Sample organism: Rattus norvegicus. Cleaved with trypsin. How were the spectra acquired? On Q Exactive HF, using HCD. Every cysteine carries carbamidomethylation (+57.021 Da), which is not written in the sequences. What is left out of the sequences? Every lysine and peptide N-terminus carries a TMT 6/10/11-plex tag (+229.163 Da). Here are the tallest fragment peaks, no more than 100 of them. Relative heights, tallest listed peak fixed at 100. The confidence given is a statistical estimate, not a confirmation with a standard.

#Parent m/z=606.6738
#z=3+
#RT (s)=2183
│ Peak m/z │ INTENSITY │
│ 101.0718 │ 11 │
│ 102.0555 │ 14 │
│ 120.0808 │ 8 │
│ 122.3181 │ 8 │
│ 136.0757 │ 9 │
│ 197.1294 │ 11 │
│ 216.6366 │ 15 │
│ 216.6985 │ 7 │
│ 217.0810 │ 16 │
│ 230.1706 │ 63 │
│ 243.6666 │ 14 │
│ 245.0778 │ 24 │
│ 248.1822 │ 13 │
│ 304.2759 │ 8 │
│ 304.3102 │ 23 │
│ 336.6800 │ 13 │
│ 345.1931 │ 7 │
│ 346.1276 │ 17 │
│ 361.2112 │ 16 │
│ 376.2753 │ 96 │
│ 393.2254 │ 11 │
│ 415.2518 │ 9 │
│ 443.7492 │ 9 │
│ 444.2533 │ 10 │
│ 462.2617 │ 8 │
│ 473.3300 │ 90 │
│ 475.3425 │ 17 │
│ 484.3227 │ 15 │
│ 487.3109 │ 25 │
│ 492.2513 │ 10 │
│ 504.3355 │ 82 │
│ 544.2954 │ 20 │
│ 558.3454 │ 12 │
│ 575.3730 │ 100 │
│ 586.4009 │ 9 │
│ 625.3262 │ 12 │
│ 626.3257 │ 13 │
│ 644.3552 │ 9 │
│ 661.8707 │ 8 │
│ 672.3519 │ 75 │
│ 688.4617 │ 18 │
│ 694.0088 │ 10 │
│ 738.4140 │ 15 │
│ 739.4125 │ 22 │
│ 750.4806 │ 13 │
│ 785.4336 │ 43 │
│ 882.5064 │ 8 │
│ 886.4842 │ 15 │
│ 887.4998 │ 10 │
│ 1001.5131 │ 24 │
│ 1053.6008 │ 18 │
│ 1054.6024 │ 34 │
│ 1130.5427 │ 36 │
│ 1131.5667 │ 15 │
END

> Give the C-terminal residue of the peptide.
That is lysine (K).

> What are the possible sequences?
ANEQLTDELAQK 99%

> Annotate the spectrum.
{"575.3730": "y3", "376.2753": "y1", "504.3355": "y2", "672.3519": "b4", "230.1706": "intact tag", "785.4336": "b5", "487.3109": "y2-NH3", "245.0778": "DE internal", "1001.5131": "b7", "544.2954": "b3", "688.4617": "y4", "346.1276": "TDE internal", "217.0810": "TD internal", "886.4842": "b6", "102.0555": "Imm-E", "558.3454": "y3-NH3", "101.0718": "Imm-Q", "415.2518": "b2", "644.3552": "a4"}

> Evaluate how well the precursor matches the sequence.
Referenced to the computed m/z of 606.6718, the error is +3.3 ppm.